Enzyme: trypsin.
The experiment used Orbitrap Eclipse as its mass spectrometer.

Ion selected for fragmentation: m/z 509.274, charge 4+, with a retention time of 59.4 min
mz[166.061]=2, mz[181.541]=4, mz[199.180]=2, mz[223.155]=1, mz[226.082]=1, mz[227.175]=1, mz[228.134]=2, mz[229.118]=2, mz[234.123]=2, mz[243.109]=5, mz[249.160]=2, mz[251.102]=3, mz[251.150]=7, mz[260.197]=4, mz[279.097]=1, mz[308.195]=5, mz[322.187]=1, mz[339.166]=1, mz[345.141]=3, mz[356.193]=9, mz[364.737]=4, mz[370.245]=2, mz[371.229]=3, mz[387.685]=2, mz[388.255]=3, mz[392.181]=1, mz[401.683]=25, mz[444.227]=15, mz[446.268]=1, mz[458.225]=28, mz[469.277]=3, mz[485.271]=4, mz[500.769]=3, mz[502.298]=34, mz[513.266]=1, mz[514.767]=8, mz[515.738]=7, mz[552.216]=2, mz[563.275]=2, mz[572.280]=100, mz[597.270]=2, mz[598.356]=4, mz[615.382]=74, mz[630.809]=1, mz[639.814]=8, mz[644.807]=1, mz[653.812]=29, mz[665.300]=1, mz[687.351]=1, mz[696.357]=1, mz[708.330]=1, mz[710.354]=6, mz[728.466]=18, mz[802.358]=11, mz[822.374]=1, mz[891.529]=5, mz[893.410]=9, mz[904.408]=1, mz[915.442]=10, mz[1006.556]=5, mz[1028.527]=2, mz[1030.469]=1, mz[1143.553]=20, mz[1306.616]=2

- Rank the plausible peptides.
  IHANHGGDIIDYLLNQLK
Probability correct: 0.99

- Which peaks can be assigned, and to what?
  {"199.180": "internal II-CO", "223.155": "a2", "227.175": "internal II", "228.134": "internal LN", "229.118": "internal DI", "243.109": "internal NQ", "251.102": "internal DY-CO", "251.150": "b2", "260.197": "y2", "279.097": "internal DY", "308.195": "y5 2+", "322.187": "b3", "356.193": "internal LNQ", "364.737": "y6 2+", "370.245": "y3-H2O", "371.229": "y3-NH3", "388.255": "y3", "392.181": "internal IDY", "401.683": "b8 2+", "446.268": "y7 2+", "458.225": "b9 2+", "469.277": "internal LLNQ", "485.271": "y4-NH3", "502.298": "y4", "514.767": "b10 2+", "563.275": "b11-H2O 2+", "572.280": "b11 2+", "598.356": "y5-NH3", "615.382": "y5", "644.807": "b12-H2O 2+", "653.812": "b12 2+", "710.354": "b13 2+", "728.466": "y6", "802.358": "b8", "891.529": "y7", "915.442": "b9", "1006.556": "y8", "1028.527": "b10", "1143.553": "b11", "1306.616": "b12"}

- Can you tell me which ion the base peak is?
  At m/z 572.280 the ion is b11 2+, which denotes the first 11 residues (IHANHGGDIID), charge 2+.

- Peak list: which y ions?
  y2, y3, y4, y5, y6, y7 and y8.